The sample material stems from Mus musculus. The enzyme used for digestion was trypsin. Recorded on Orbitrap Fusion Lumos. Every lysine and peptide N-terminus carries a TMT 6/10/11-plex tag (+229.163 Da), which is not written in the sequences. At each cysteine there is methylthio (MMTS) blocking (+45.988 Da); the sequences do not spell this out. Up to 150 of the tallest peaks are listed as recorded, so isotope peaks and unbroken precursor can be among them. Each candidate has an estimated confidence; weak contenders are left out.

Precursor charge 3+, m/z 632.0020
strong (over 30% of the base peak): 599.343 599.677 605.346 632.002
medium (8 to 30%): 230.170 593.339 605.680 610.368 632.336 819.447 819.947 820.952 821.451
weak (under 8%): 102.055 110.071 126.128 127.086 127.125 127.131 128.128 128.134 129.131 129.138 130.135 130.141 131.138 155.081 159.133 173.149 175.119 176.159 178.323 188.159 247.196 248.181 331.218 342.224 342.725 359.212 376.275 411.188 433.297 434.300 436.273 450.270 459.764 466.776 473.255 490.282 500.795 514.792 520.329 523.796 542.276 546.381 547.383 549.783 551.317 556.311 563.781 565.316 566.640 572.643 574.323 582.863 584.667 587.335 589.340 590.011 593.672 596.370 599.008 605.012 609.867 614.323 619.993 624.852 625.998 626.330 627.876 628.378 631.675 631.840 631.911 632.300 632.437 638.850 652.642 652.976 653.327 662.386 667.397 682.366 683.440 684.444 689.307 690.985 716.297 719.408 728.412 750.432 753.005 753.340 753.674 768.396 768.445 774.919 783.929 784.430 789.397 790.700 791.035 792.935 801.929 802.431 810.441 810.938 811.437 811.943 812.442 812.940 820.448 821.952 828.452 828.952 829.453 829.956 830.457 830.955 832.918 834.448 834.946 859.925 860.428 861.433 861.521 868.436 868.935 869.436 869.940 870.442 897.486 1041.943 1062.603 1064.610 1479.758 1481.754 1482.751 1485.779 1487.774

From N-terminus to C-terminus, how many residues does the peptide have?
10 amino acid residues.

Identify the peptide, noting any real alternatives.
1. ENS[Phospho]KETFSGK, 0.99

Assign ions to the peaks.
102.055 -> immonium E; 126.128 -> tag reporter; 127.125 -> tag reporter; 127.131 -> tag reporter; 128.128 -> tag reporter; 128.134 -> tag reporter; 129.131 -> tag reporter; 129.138 -> tag reporter; 130.135 -> tag reporter; 130.141 -> tag reporter; 131.138 -> tag reporter; 230.170 -> tag ion; 331.218 -> a1; 359.212 -> b1; 376.275 -> y1; 433.297 -> y2; 434.300 -> y2 isotope; 450.270 -> b4-98^2+; 473.255 -> b2; 514.792 -> b5-98^2+; 520.329 -> y3; 542.276 -> b3-98; 563.781 -> b5^2+; 565.316 -> b6-98^2+; 599.343 -> prec-98^3+; 599.677 -> prec-98^3+ isotope; 625.998 -> prec-18^3+; 626.330 -> prec-18^3+ isotope; 627.876 -> y7^2+; 628.378 -> y7^2+ isotope; 632.002 -> prec^3+; 632.336 -> prec^3+ isotope; 638.850 -> b7-98^2+; 662.386 -> y8-98^2+; 667.397 -> y4; 682.366 -> b8-98^2+; 719.408 -> y9-98^2+; 750.432 -> y5-18; 768.396 -> y9^2+; 768.445 -> y5; 897.486 -> y6

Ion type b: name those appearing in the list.
b1, b2 and b5.

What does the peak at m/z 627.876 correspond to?
The peak at m/z 627.876 is the ion y7^2+, which here means the last 7 residues (KETFSGK), charge 2+.

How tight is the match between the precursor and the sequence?
Expected m/z 632.0024; deviation -0.6 ppm.